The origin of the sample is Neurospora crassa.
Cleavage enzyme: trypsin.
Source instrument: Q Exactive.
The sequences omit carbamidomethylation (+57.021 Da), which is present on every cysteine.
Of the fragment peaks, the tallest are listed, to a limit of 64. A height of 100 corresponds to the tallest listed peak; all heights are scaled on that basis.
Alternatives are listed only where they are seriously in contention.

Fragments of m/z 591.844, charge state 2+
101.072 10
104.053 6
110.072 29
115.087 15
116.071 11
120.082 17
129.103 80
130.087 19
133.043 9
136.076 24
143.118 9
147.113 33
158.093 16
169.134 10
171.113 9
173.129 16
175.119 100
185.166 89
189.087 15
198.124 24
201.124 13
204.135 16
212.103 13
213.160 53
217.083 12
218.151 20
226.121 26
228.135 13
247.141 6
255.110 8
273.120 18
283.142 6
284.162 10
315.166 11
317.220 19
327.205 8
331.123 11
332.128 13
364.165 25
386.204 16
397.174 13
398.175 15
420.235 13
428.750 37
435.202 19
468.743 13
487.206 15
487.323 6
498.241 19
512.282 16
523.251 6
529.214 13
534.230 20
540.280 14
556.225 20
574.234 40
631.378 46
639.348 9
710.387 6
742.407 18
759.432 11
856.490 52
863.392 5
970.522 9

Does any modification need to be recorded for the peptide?
Modifications to report: none.

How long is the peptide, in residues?
It contains 12 residues.

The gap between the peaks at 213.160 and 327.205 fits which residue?
Taking the difference yields 114.045, in agreement with asparagine (N), residue mass 114.043.

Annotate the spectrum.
{"147.11": "y1", "218.15": "y2", "317.22": "y3", "487.32": "y5", "631.38": "y7", "759.43": "y8", "856.49": "y9", "428.75": "y9^2", "970.52": "y10", "213.16": "b2", "327.21": "b3", "129.10": "y1-H2O", "130.09": "y1-NH3", "201.12": "y2-NH3", "742.41": "y8-NH3", "420.24": "y9-NH3^2", "185.17": "a2", "255.11": "internal QGS-H2O", "273.12": "internal QGS", "283.14": "internal PQG", "315.17": "internal GSGI", "540.28": "internal PQGSGI", "101.07": "Q immonium"}

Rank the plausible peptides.
VLNPQGSGIVAK (almost certain, 99%)

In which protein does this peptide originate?
Nucleolar protein 16 (nop-16, Q7S0I1), residues 26 to 37.

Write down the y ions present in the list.
y1, y2, y3, y5, y7, y8, y9 and y10.

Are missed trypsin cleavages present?
Zero missed sites.